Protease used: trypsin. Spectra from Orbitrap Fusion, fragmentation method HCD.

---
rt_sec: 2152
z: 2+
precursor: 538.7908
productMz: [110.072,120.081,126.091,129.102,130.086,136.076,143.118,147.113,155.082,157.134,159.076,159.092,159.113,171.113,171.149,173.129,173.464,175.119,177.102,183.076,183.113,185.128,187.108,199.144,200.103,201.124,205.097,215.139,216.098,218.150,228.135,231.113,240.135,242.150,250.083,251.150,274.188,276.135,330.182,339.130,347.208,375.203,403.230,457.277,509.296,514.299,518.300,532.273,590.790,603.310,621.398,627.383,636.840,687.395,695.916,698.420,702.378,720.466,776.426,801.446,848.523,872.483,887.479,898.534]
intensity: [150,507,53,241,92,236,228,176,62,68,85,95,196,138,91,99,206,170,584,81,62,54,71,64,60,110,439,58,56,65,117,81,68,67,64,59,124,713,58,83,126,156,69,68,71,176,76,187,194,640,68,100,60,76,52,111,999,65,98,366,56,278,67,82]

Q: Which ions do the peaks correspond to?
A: 120.08 imm. F; 143.12 internal AV-28; 171.11 internal AV; 171.15 internal VV-28; 175.12 y1; 177.10 a2; 199.14 internal VV; 205.10 b2; 274.19 y2; 276.14 b3; 347.21 a4; 375.20 b4; 403.23 y3; 532.27 y4; 603.31 y5; 702.38 y6; 801.45 y7; 872.48 y8

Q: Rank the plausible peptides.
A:
* GFAVVAEEVR: probable

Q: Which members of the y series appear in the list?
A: y1, y2, y3, y4, y5, y6, y7 and y8.

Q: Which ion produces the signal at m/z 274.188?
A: At m/z 274.188: y2, corresponding to the last 2 residues (VR), charge 1+.

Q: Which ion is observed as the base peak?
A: m/z 702.378 represents y6, namely the last 6 residues (VAEEVR), charge 1+.

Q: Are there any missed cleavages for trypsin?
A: The peptide contains none.